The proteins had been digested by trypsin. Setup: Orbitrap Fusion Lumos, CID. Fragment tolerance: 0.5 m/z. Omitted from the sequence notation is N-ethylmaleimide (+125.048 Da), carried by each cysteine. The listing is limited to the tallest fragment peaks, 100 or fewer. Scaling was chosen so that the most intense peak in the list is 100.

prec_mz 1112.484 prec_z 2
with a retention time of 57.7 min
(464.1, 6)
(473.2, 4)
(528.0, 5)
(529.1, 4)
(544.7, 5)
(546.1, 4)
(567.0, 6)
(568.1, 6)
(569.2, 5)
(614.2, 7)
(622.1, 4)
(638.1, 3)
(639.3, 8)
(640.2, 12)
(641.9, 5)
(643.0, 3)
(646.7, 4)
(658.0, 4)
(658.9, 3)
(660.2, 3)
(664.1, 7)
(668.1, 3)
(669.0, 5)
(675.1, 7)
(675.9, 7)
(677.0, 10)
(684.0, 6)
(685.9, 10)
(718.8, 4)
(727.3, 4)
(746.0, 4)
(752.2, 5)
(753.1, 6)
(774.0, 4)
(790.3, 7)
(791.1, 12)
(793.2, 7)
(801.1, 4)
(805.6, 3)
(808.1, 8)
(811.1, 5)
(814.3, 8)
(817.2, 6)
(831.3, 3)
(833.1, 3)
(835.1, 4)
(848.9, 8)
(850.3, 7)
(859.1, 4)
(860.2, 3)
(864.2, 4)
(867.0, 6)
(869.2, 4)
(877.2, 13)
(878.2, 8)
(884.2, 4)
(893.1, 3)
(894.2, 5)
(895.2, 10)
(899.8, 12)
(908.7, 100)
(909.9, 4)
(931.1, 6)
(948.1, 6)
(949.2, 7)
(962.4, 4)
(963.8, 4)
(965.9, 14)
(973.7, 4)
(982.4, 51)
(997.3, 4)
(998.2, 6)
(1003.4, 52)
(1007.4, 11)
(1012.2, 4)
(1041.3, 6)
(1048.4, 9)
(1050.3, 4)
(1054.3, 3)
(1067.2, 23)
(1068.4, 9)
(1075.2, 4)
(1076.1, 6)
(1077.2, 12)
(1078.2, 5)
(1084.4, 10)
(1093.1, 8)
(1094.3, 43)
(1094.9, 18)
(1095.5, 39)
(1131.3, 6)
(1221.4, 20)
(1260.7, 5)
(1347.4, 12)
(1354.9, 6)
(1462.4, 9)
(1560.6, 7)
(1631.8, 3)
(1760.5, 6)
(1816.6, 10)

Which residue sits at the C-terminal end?
Lysine, i.e. K.

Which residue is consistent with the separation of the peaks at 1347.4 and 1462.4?
The gap is 115.0, which matches aspartate (D), residue mass 115.0.

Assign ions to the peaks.
| m/z | ion |
|---|---|
| 908.7 | y16++ |
| 1003.4 | y9 |
| 982.4 | y17++ |
| 1221.4 | b10 |
| 877.2 | b7 |
| 1347.4 | y12 |
| 899.8 | y16-H2O++ |
| 1816.6 | y16 |
| 1462.4 | y13 |
| 878.2 | b7 13C |
| 1093.1 | b9 |
| 793.2 | y7 |
| 1560.6 | b13 |
| 664.1 | y6 |
| 1131.3 | y10 |
| 1760.5 | b15 |
| 464.1 | y4 |
| 1075.2 | b9-H2O |
| 859.1 | b7-H2O |

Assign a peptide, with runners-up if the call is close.
MEFPQEDSEQPLEAETSEK (0.99)

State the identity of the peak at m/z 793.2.
The signal at m/z 793.2 is annotated y7: the last 7 residues (EAETSEK), charge 1+.

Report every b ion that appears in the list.
b7, b9, b10, b13 and b15.

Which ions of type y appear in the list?
y4, y6, y7, y9, y10, y12, y13, y16 and y17.

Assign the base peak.
For m/z 908.7, the assignment is y16++: the last 16 residues (PQEDSEQPLEAETSEK), charge 2+.